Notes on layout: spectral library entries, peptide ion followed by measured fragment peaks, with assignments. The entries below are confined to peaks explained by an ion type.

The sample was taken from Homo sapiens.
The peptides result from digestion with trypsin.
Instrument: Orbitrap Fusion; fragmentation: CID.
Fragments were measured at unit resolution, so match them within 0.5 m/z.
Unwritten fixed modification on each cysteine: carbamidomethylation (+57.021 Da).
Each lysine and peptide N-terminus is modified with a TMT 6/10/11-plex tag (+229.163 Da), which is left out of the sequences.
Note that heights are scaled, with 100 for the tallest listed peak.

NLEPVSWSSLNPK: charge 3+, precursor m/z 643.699
237.11	5	y2++
294.35	3	y3++
376.23	16	y1+
473.34	100	y2+
474.33	16	y2+ iso1
519.40	16	b7-H2O++
528.32	6	b7++
572.05	10	b8++
586.38	23	b3+
587.39	40	y3+
588.37	14	y3+ iso1
606.52	20	b9-H2O++
662.98	67	b10-H2O++
672.00	14	b10++
729.06	18	b11++
782.46	12	b5+
783.39	5	b5+ iso1
787.45	5	y5+
869.52	9	b6+
1055.54	10	b7+
1056.59	7	b7+ iso1
1211.61	7	b9-H2O+
Confidence in the match: 99%

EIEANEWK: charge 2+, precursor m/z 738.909
359.13	69	b1+
376.29	62	y1+
472.25	24	b2+
562.37	71	y2+
601.37	52	b3+
672.48	23	b4+
730.15	100	prec-H2O++
805.53	23	y4+
876.46	49	y5+
915.48	55	b6+
1005.60	44	y6+
1101.50	45	b7+
1118.66	42	y7+
Confidence in the match: 99%

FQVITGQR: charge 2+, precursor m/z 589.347
377.32	80	b1+
444.14	33	y4-NH3+
461.39	31	y4+
505.39	53	b2+
580.30	100	prec-H2O++
604.40	49	b3+
673.44	31	y6+
717.45	92	b4+
718.46	35	b4+ iso1
801.52	54	y7+
818.48	71	b5+
1003.57	49	b7+
Confidence in the match: 99%